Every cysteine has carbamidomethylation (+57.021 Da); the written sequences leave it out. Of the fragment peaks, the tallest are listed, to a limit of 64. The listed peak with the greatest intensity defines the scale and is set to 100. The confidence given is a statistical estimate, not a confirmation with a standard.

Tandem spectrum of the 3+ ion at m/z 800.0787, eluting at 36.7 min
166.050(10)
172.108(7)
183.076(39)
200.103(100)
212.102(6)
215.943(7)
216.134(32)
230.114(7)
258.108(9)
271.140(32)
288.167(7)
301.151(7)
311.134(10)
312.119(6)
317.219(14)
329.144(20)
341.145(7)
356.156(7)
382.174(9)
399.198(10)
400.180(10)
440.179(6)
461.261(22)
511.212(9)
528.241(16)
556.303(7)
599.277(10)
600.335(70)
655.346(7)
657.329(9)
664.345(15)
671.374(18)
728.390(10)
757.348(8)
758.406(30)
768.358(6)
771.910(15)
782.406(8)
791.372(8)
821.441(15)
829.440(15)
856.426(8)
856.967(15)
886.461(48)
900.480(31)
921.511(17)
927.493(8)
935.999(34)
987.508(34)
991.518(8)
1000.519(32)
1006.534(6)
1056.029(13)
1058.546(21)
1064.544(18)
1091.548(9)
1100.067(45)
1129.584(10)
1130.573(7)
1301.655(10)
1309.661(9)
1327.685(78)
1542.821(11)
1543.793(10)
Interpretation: AQAQEASAVSKPTAATGASAPGEGLK
Match confidence: firm, 99%
Theoretical neutral mass: 2397.2136 Da | Error: +0.3 ppm | Explained intensity: 87% | Backbone bonds with an ion: 19 of 25 | Measured neutral mass: 2397.214 Da
What each peak is: 172.108: a2; 183.076: b2-NH3; 200.103: b2; 212.102: ASA-H2O internal; 216.134: SK internal; 230.114: ASA internal; 258.108: QE internal; 271.140: b3; 301.151: AATG internal; 311.134: AQE-H2O internal; 317.219: y3; 329.144: AQE internal; 341.145: PGEG internal; 382.174: b4-NH3; 399.198: b4; 400.180: AQEA internal; 511.212: b5-NH3; 528.241: b5; 599.277: b6; 600.335: y6; 655.346: y15-H2O^2+; 664.345: y15^2+; 671.374: y7; 728.390: y16^2+; 757.348: b8; 758.406: y8; 771.910: y17^2+; 821.441: y18^2+; 829.440: y9; 856.426: b9; 856.967: y19^2+; 886.461: y10; 900.480: y20^2+; 927.493: y21-NH3^2+; 935.999: y21^2+; 987.508: y11; 991.518: y22-H2O^2+; 1000.519: y22^2+; 1056.029: y23-NH3^2+; 1058.546: y12; 1064.544: y23^2+; 1091.548: y24-NH3^2+; 1100.067: y24^2+; 1129.584: y13; 1309.661: y15-H2O; 1327.685: y15; 1542.821: y17

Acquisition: The sample was taken from Ectocarpus siliculosus. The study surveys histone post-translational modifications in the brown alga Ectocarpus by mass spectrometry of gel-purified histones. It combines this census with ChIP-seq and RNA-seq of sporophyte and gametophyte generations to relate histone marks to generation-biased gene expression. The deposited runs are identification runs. Digest: trypsin. MS/MS on Q Exactive HF-X, fragmentation by HCD.